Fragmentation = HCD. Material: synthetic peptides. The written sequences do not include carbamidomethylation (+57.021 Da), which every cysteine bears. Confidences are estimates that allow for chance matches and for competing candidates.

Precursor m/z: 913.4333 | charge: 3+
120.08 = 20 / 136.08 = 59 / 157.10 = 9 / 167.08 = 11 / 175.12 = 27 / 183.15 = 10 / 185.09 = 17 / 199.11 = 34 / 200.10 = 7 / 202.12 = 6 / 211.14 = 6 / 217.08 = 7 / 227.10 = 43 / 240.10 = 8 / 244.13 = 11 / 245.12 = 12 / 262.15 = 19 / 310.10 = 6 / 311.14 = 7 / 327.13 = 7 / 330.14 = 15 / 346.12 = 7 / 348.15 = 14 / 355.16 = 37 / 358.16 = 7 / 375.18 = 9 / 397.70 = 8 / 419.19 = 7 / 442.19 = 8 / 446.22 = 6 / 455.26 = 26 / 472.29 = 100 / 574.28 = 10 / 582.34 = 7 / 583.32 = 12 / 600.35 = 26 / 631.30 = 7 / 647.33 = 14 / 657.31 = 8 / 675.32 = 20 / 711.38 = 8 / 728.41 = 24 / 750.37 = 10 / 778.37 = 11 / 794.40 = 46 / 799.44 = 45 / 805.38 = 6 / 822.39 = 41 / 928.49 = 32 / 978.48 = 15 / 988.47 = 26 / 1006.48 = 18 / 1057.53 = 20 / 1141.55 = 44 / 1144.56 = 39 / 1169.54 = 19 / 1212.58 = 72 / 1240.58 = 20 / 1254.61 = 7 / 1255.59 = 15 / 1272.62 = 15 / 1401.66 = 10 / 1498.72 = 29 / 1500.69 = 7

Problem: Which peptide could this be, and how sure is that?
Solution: MSRAQTFPSYAPEQSEEAQQPLSR - near certain, 99%

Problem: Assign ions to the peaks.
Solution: 120.08 (imm F) | 136.08 (imm Y) | 157.10 (int PS-CO) | 167.08 (int PS-H2O) | 175.12 (y1) | 183.15 (int PL-CO) | 185.09 (int PS) | 199.11 (int PE-CO) | 200.10 (int AQ) | 211.14 (int PL) | 217.08 (int SE) | 227.10 (int PE) | 245.12 (y2-NH3) | 262.15 (y2) | 330.14 (int PSY-H2O) | 346.12 (int SEE) | 348.15 (int PSY) | 355.16 (int PEQ) | 358.16 (b3-NH3) | 375.18 (b3) | 442.19 (int PEQS) | 446.22 (b4) | 455.26 (y4-NH3) | 472.29 (y4) | 574.28 (b5) | 582.34 (y5-H2O) | 583.32 (y5-NH3) | 600.35 (y5) | 647.33 (a6) | 657.31 (b6-H2O) | 675.32 (b6) | 711.38 (y6-NH3) | 728.41 (y6) | 794.40 (a7) | 799.44 (y7) | 805.38 (b7-NH3) | 822.39 (b7) | 928.49 (y8) | 978.48 (a9) | 988.47 (b9-H2O) | 1006.48 (b9) | 1057.53 (y9) | 1141.55 (a10) | 1144.56 (y10) | 1169.54 (b10) | 1212.58 (a11) | 1240.58 (b11) | 1254.61 (y11-H2O) | 1255.59 (y11-NH3) | 1272.62 (y11) | 1401.66 (y12) | 1498.72 (y13)